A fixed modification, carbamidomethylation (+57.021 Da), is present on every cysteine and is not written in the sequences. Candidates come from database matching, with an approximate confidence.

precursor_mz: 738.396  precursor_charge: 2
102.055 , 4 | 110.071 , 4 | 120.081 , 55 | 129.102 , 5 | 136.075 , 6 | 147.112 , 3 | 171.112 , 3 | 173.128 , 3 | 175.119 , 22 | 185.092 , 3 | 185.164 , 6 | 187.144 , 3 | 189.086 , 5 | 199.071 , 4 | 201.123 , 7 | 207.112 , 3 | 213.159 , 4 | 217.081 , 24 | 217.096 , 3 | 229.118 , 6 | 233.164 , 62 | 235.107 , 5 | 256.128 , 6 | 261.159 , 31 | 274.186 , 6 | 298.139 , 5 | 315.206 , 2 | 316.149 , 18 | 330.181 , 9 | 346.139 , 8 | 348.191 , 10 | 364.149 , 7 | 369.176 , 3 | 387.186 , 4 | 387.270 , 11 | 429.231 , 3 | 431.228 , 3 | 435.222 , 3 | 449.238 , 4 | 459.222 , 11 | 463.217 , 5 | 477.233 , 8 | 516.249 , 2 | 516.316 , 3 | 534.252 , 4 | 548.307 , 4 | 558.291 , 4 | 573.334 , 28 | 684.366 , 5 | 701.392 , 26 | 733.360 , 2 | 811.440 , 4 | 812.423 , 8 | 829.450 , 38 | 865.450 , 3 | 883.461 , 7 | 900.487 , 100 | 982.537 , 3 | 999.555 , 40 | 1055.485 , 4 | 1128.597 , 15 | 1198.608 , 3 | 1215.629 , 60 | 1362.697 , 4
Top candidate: LFSEVAQQGELVR 0.99
PTMs: none | Chemical formula: C65H106N18O21 | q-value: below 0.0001 | From protein: Bifunctional glutamate/proline--tRNA ligase (EPRS1, A0A671YUF6) | Species: Sparus aurata | Order not fixed by the main ion series: none
Peaks accounted for:
| m/z | ion |
|---|---|
| 175.119 | y1 |
| 274.186 | y2 |
| 387.270 | y3 |
| 516.316 | y4 |
| 573.334 | y5 |
| 701.392 | y6 |
| 829.450 | y7 |
| 900.487 | y8 |
| 999.555 | y9 |
| 1128.597 | y10 |
| 1215.629 | y11 |
| 1362.697 | y12 |
| 261.159 | b2 |
| 348.191 | b3 |
| 477.233 | b4 |
| 684.366 | y6-NH3 |
| 811.440 | y7-H2O |
| 812.423 | y7-NH3 |
| 883.461 | y8-NH3 |
| 982.537 | y9-NH3 |
| 1198.608 | y11-NH3 |
| 330.181 | b3-H2O |
| 459.222 | b4-H2O |
| 558.291 | b5-H2O |
| 233.164 | a2 |
| 449.238 | a4 |
| 171.112 | int(VA) |
| 185.164 | int(LV-CO) |
| 189.086 | int(SE-CO) |
| 199.071 | int(SE-H2O) |
| 201.123 | int(EV-CO) |
| 207.112 | int(FS-CO) |
| 213.159 | int(LV) |
| 217.081 | int(SE) |
| 217.096 | int(FS-H2O) |
| 229.118 | int(EV) |
| 235.107 | int(FS) |
| 298.139 | int(SEV-H2O) |
| 316.149 | int(SEV) |
| 346.139 | int(FSE-H2O) |
| 364.149 | int(FSE) |
| 387.186 | int(SEVA) |
| 463.217 | int(FSEV) |
| 102.055 | immonium E |
| 120.081 | immonium F |

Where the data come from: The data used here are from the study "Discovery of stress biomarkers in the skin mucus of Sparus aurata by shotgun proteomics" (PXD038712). The material is from Sparus aurata. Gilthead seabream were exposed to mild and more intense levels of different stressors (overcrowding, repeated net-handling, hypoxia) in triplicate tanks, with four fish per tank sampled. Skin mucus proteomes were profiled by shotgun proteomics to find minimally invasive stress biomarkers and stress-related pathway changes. The protease used was trypsin. Measurements were performed with Q Exactive as the instrument.